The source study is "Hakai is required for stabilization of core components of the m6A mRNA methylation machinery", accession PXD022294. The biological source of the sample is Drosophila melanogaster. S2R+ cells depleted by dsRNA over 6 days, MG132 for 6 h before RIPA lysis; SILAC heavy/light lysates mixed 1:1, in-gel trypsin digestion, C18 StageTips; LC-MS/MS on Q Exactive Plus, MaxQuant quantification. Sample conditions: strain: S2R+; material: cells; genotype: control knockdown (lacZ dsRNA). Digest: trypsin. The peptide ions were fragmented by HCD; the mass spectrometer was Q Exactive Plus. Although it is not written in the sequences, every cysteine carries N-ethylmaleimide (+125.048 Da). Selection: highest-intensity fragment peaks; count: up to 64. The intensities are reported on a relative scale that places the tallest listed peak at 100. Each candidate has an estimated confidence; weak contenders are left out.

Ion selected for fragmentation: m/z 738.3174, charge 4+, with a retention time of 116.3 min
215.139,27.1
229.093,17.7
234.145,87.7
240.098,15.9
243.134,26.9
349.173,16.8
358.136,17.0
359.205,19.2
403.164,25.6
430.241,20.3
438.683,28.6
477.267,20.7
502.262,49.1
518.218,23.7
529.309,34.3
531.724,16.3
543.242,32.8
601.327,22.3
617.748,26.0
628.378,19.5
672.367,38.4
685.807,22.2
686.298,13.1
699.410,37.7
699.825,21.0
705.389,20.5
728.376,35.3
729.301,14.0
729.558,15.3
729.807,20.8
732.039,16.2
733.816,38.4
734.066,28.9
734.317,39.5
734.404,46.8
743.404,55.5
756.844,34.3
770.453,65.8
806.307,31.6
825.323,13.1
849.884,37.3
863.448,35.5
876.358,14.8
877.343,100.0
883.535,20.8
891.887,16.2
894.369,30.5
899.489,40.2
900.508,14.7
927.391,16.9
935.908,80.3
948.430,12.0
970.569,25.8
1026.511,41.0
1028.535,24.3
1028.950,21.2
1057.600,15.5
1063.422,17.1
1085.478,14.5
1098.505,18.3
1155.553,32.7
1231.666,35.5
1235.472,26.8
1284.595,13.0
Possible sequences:
1) QQQAHDDAWGDWNNEEYEGSLKDSK: very high, 99%
Mods: none | Elemental formula: C125H176N36O48 | Monoisotopic mass: 2949.2438 Da | Matched intensity: 54% | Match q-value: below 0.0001 | Species: Drosophila melanogaster | Measured neutral mass: 2949.240 Da | Residues whose order the peaks leave open: Q1-A8, G10-D11, G19-L21, S24-K25
Assignments:
mz,ion
877.343,b8-NH3
234.145,y2
935.908,y16^2
734.404,y7
1026.511,y9
734.317,precursor-NH3^4+i
733.816,precursor-H2O^4
849.884,y14^2
863.448,y8
756.844,y13^2
1155.553,y10
806.307,b7-NH3
894.369,b8
734.066,precursor-NH3^4
438.683,b8-H2O^2
1235.472,b11-NH3
617.748,b11-H2O^2
403.164,b7-H2O^2
1028.950,y17^2
699.825,y12^2
477.267,y4
229.093,NN internal
1063.422,b9-NH3
358.136,NNE internal
927.391,y16-NH3^2
349.173,y3
531.724,b9-H2O^2
240.098,b2-NH3
876.358,b8-H2O
825.323,b14-NH3^2
686.298,y17^3
1284.595,y11